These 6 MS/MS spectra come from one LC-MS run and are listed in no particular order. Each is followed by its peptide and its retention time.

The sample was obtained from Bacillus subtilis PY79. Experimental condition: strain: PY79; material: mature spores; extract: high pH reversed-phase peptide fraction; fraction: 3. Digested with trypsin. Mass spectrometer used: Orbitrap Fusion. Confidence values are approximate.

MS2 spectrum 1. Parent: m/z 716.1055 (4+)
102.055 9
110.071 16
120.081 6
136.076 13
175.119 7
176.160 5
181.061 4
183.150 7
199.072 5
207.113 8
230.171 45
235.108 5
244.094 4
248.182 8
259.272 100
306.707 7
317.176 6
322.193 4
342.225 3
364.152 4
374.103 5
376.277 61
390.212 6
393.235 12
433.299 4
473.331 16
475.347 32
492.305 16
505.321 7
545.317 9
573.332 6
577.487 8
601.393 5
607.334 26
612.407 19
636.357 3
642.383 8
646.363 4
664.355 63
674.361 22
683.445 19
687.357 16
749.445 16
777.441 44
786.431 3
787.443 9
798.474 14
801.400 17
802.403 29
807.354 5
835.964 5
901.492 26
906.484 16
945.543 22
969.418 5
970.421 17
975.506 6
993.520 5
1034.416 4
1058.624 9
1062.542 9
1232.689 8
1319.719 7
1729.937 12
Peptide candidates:
1) (+229.16)-YVN(+0.98)GLESSAEDM(+15.99)SSSLFDAHVK(+229.16) (0.99)
Fragment matches:
* 376.277 = y1
* 475.347 = y2
* 612.407 = y3
* 306.707 = y3(2+)
* 683.445 = y4
* 342.225 = y4(2+)
* 798.474 = y5
* 945.543 = y6
* 1058.624 = y7
* 573.332 = y8(2+)
* 1232.689 = y9
* 1319.719 = y10
* 393.235 = b1
* 492.305 = b2
* 607.334 = b3
* 664.355 = b4
* 777.441 = b5
* 906.484 = b6
* 993.520 = b7
* 975.506 = b7-H2O
* 1062.542 = b8-H2O
* 636.357 = a4
* 749.445 = a5
* 102.055 = Imm-E
* 110.071 = Imm-H
* 120.081 = Imm-F
* 136.076 = Imm-Y
* 230.171 = whole tag
Retention time: 79.2 min

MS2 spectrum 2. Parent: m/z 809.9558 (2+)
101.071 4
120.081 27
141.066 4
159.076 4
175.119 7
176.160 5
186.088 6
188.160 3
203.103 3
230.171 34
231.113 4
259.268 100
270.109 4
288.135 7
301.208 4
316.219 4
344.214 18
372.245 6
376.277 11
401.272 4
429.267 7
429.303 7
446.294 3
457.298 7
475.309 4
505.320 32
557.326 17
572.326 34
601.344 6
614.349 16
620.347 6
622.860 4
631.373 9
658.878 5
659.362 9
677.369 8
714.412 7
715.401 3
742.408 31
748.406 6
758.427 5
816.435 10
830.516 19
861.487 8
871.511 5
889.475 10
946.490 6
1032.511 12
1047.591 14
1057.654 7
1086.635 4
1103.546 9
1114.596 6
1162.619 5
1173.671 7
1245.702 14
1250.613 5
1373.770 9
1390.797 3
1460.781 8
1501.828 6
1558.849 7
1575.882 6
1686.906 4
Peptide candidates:
1) (+229.16)-NLN(+0.98)SVLAGN(+0.98)EK(+229.16) (0.99)
Fragment matches:
* 376.277 = y1
* 505.320 = y2
* 620.347 = y3
* 677.369 = y4
* 748.406 = y5
* 861.487 = y6
* 1047.591 = y8
* 1162.619 = y9
* 344.214 = b1
* 457.298 = b2
* 572.326 = b3
* 659.362 = b4
* 758.427 = b5
* 871.511 = b6
* 1114.596 = b9
* 316.219 = a1
* 429.303 = a2
* 230.171 = whole tag
Retention time: 51.0 min

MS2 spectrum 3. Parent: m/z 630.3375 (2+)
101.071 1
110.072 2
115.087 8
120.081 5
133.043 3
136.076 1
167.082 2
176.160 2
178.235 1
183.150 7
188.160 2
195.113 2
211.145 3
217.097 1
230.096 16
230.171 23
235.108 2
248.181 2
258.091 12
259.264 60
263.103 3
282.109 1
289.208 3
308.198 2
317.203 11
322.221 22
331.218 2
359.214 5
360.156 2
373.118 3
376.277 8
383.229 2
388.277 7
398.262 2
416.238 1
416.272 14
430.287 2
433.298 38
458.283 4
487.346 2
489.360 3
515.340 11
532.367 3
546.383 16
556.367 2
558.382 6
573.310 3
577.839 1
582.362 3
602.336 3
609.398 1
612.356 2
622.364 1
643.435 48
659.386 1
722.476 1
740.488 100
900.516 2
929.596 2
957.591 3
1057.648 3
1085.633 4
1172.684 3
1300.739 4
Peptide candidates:
1) FDPC(+57.02)PPIGK(+229.16) (0.99)
Fragment matches:
* 376.277 = y1
* 433.298 = y2
* 546.383 = y3
* 643.435 = y4
* 322.221 = y4(2+)
* 740.488 = y5
* 900.516 = y6
* 263.103 = b2
* 360.156 = b3
* 416.272 = y2-NH3
* 235.108 = a2
* 183.150 = internal PI-CO
* 195.113 = internal PP
* 211.145 = internal PI
* 230.096 = internal PC(+57.02)-CO
* 258.091 = internal PC(+57.02)
* 308.198 = internal PPI
* 373.118 = internal DPC(+57.02)
* 120.081 = Imm-F
* 133.043 = Imm-C(cam)
* 230.171 = whole tag
Retention time: 45.0 min

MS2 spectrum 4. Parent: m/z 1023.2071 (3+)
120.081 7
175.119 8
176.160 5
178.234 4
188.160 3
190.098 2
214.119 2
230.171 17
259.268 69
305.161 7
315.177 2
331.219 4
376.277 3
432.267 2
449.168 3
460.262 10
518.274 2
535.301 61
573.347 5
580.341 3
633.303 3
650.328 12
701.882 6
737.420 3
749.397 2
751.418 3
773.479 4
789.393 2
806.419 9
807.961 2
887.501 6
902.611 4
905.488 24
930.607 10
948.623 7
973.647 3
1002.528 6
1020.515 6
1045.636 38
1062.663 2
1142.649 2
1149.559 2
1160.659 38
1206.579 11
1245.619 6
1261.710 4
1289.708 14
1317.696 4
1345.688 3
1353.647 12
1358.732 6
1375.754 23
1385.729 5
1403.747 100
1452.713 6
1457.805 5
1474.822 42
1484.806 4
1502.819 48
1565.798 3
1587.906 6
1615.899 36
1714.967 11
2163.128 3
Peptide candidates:
1) (+229.16)-TELK(+229.16)N(+0.98)DENVLVFGEDVGVN(+0.98)GGVFR (0.98)
Fragment matches:
* 175.119 = y1
* 535.301 = y5
* 650.328 = y6
* 749.397 = y7
* 806.419 = y8
* 905.488 = y9
* 1020.515 = y10
* 1149.559 = y11
* 1206.579 = y12
* 1353.647 = y13
* 1452.713 = y14
* 1565.798 = y15
* 331.219 = b1
* 460.262 = b2
* 573.347 = b3
* 930.607 = b4
* 1045.636 = b5
* 1160.659 = b6
* 1289.708 = b7
* 1403.747 = b8
* 1502.819 = b9
* 1615.899 = b10
* 1714.967 = b11
* 2163.128 = b15
* 305.161 = y2-NH3
* 518.274 = y5-NH3
* 633.303 = y6-NH3
* 789.393 = y8-NH3
* 1142.649 = b6-H2O
* 1385.729 = b8-H2O
* 1484.806 = b9-H2O
* 432.267 = a2
* 902.611 = a4
* 1261.710 = a7
* 1375.754 = a8
* 1474.822 = a9
* 1587.906 = a10
* 214.119 = internal NV
* 449.168 = internal FGED
* 120.081 = Imm-F
* 230.171 = whole tag
Retention time: 93.8 min

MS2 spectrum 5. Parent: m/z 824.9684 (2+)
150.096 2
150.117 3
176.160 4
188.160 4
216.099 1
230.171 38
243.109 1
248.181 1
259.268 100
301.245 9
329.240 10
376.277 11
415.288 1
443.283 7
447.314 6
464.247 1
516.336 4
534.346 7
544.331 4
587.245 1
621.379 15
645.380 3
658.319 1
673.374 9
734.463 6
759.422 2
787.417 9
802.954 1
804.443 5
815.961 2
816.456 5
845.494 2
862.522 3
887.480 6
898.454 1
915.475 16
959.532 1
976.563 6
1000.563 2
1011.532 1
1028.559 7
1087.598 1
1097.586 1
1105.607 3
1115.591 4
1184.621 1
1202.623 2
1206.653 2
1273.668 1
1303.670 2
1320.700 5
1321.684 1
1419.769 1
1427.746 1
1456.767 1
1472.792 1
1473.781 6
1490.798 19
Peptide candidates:
1) (+229.16)-VNTENQISSAK(+229.16) (0.99)
Fragment matches:
* 376.277 = y1
* 447.314 = y2
* 534.346 = y3
* 621.379 = y4
* 734.463 = y5
* 862.522 = y6
* 976.563 = y7
* 1105.607 = y8
* 1206.653 = y9
* 1320.700 = y10
* 329.240 = b1
* 443.283 = b2
* 544.331 = b3
* 673.374 = b4
* 787.417 = b5
* 915.475 = b6
* 1028.559 = b7
* 1115.591 = b8
* 1202.623 = b9
* 1273.668 = b10
* 845.494 = y6-NH3
* 959.532 = y7-NH3
* 1087.598 = y8-H2O
* 1303.670 = y10-NH3
* 898.454 = b6-NH3
* 1011.532 = b7-NH3
* 1097.586 = b8-H2O
* 1184.621 = b9-H2O
* 301.245 = a1
* 415.288 = a2
* 516.336 = a3
* 645.380 = a4
* 759.422 = a5
* 887.480 = a6
* 1000.563 = a7
* 815.961 = parent-H2O(2+)
* 816.456 = parent-NH3(2+)
* 216.099 = internal NT
* 243.109 = internal NQ
* 230.171 = whole tag
Retention time: 34.7 min

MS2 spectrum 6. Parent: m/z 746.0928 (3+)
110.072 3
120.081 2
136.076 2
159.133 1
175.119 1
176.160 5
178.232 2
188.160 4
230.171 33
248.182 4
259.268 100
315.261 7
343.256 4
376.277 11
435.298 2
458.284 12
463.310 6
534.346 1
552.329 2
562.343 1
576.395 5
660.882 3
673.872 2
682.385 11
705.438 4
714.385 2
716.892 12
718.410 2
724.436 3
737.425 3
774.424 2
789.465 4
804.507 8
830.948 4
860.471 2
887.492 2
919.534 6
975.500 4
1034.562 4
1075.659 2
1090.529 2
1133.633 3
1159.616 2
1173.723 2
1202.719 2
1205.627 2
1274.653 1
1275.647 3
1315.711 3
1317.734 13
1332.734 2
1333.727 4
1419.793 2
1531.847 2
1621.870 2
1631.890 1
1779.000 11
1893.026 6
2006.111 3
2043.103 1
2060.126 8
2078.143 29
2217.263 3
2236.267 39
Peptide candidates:
1) (+229.16)-IN(+0.98)SNSK(+229.16)VDDVELSK(+229.16) (0.99)
Fragment matches:
* 376.277 = y1
* 463.310 = y2
* 576.395 = y3
* 705.438 = y4
* 804.507 = y5
* 919.534 = y6
* 1034.562 = y7
* 1133.633 = y8
* 789.465 = y10(2+)
* 1779.000 = y12
* 343.256 = b1
* 458.284 = b2
* 552.329 = b6(2+)
* 1202.719 = b7
* 716.892 = b9(2+)
* 1531.847 = b10
* 830.948 = b11(2+)
* 887.492 = b12(2+)
* 315.261 = a1
* 2236.267 = parent
* 230.171 = whole tag
Retention time: 58.0 min